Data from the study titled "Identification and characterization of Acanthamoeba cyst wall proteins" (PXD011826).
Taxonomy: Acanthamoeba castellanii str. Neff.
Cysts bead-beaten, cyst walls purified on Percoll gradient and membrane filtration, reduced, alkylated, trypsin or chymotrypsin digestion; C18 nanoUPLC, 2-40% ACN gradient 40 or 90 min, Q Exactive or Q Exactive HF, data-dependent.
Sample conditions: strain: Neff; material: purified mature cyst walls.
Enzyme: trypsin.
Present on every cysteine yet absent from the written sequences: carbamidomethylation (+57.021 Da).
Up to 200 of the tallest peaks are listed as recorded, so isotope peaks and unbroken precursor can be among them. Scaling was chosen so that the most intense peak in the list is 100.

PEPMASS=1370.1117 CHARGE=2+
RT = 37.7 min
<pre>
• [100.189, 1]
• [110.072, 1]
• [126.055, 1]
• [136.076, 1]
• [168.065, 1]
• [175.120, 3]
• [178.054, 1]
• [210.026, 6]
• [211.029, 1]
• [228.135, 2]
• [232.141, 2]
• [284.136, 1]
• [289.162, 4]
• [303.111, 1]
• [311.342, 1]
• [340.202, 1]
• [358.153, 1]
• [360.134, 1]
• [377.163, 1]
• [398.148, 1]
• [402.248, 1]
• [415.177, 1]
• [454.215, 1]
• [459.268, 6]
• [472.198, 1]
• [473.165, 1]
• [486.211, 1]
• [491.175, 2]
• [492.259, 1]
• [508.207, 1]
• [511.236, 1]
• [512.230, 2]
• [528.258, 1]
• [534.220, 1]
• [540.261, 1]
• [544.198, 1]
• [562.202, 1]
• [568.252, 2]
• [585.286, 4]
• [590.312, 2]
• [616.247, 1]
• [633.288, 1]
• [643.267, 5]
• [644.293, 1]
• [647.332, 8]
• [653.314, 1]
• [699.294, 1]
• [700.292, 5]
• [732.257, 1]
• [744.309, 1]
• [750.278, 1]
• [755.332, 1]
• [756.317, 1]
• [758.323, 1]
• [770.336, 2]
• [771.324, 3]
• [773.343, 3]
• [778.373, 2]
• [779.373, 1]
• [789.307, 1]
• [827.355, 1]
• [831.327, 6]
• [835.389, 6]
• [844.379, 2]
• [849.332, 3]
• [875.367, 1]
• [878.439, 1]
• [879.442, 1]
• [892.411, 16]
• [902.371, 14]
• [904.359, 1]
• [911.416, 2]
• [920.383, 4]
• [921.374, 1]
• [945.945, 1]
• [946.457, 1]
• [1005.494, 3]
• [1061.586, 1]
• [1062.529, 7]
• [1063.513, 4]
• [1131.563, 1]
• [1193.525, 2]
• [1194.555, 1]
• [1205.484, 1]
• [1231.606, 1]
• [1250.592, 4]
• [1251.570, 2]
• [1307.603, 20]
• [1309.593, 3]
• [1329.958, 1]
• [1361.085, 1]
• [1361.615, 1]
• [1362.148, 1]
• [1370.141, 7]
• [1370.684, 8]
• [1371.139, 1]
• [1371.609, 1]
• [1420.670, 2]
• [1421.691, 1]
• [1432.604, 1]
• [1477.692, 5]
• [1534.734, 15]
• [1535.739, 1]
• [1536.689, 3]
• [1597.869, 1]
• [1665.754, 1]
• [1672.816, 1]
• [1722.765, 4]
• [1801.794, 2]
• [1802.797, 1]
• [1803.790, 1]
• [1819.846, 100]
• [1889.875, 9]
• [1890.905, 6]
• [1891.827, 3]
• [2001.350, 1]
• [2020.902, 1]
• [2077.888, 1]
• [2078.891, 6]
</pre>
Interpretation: GLGMGGGMGMAPGMGGIGGMGLGGMGMGLGGR (0.99)
Mods: none
Molecular formula: C109H187N35O33S7
Explained intensity: 68%
Bond coverage: 22 of 31
Explained peaks:
175.120,y1
232.141,y2
289.162,y3
402.248,y4
459.268,y5
590.312,y6
647.332,y7
778.373,y8
835.389,y9
892.411,y10
1005.494,y11
1062.529,y12
1250.592,y14
1307.603,y15
1420.670,y16
1477.692,y17
1534.734,y18
1665.754,y19
1722.765,y20
1819.846,y21
1890.905,y22
945.945,y22++
228.135,b3
849.332,b10
920.383,b11
1205.484,b14
1432.604,b17
512.230,b7-H2O
643.267,b8-H2O
700.292,b9-H2O
831.327,b10-H2O
902.371,b11-H2O
1361.085,precursor-H2O++
1361.615,precursor-NH3++
303.111,int. GMGG
779.373,y8 isotope
1535.739,y18 isotope